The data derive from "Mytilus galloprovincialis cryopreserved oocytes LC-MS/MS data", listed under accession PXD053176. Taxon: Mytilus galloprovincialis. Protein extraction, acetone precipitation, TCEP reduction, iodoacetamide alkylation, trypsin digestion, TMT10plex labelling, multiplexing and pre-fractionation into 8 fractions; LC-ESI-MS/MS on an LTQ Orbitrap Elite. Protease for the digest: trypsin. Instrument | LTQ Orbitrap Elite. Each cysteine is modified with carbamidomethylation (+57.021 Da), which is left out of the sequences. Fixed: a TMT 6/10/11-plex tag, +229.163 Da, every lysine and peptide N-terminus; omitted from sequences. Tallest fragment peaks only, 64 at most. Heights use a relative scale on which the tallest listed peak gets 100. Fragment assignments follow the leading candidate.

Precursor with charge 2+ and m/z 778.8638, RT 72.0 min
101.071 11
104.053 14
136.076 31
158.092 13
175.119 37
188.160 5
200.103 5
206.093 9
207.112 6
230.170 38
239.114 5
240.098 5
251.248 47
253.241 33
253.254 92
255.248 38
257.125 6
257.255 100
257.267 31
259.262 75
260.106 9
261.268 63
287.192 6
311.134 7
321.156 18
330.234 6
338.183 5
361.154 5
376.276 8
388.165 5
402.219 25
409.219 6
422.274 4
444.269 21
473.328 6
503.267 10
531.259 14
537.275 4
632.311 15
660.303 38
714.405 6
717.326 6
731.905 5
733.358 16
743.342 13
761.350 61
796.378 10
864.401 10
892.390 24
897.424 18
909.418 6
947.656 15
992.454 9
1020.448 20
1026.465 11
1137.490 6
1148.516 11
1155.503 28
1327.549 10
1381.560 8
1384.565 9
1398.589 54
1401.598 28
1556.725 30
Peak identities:
- y1+, 175.119
- y2+, 338.183
- y3+, 409.219
- y4+, 537.275
- y6+, 796.378
- y7+, 897.424
- y8+, 1026.465
- y9+, 1155.503
- b1+, 287.192
- b2+, 402.219
- b3+, 531.259
- b4+, 660.303
- b5+, 761.350
- b6+, 892.390
- b7+, 1020.448
- b8+, 1148.516
- y1-NH3+, 158.092
- y2-NH3+, 321.156
- y9-H2O+, 1137.490
- b5-H2O+, 743.342
- a3+, 503.267
- a4+, 632.311
- a5+, 733.358
- a6+, 864.401
- a7+, 992.454
- parent+, 1556.725
- int. TMQ, 361.154
- int. MQQ, 388.165
- imm. Q, 101.071
- imm. M, 104.053
- imm. Y, 136.076
- cleaved tag, 230.170
Putative IDs:
  GDEETMQQAYR [99%]
Modifications: only the fixed ones; Chemical formula: C61[13C]4H102N17[15N]O24S; Calculated monoisotopic mass: 1555.7140 Da; Error: -0.6 ppm; Protein: glutamine--fructose-6-phosphate transaminase (isomerizing) (MGAL_10B021185, A0A8B6F0E5); Observed mass: 1555.713 Da; Order taken from the database: none